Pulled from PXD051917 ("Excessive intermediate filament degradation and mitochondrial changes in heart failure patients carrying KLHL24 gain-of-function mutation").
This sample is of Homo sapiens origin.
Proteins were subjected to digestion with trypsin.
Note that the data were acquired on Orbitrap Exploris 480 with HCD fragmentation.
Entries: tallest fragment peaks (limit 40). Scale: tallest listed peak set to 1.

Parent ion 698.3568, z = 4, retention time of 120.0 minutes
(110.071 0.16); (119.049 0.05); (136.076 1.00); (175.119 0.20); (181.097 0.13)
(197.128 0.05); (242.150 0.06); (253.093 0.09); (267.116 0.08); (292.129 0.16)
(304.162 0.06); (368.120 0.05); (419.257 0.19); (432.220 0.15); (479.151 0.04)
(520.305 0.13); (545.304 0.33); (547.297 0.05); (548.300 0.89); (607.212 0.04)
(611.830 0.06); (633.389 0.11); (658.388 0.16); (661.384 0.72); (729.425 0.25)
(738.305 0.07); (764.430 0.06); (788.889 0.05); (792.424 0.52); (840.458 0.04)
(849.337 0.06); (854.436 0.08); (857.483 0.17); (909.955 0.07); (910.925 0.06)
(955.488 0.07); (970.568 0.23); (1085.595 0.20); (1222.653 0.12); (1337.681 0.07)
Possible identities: {"[TMTpro]-NELMYQLEQDHDLQAILQER": "99%"}
Modified residues: a TMTpro tag on the N-terminus | Chemical formula: C114[13C]7H193N31[15N]2O40S | Monoisotopic mass: 2789.3979 Da | Precursor error: +0.1 ppm | From protein: ATP-dependent RNA helicase A (DHX9, Q08211) | Taxon: Homo sapiens | Precursor neutral mass: 2789.398 Da | Residues whose order the peaks leave open: L7-Q9
Marked peaks:
(110.071 0.16) "H immonium"; (119.049 0.05) "none"; (136.076 1.00) "Y immonium"; (175.119 0.20) "y1"; (181.097 0.13) "none"
(197.128 0.05) "none"; (242.150 0.06) "QL internal"; (253.093 0.09) "DH internal"; (267.116 0.08) "none"; (292.129 0.16) "YQ internal"
(304.162 0.06) "y2"; (368.120 0.05) "DHD internal"; (419.257 0.19) "b1"; (432.220 0.15) "y3"; (479.151 0.04) "none"
(520.305 0.13) "a2"; (545.304 0.33) "y4"; (547.297 0.05) "none"; (548.300 0.89) "b2"; (607.212 0.04) "none"
(611.830 0.06) "y10++"; (633.389 0.11) "a3"; (658.388 0.16) "y5"; (661.384 0.72) "b3"; (729.425 0.25) "y6"
(738.305 0.07) "none"; (764.430 0.06) "a4"; (788.889 0.05) "y13-H2O++"; (792.424 0.52) "b4"; (840.458 0.04) "y7-NH3"
(849.337 0.06) "none"; (854.436 0.08) "y14++"; (857.483 0.17) "y7"; (909.955 0.07) "y15-NH3++"; (910.925 0.06) "b12++"
(955.488 0.07) "b5"; (970.568 0.23) "y8"; (1085.595 0.20) "y9"; (1222.653 0.12) "y10"; (1337.681 0.07) "y11"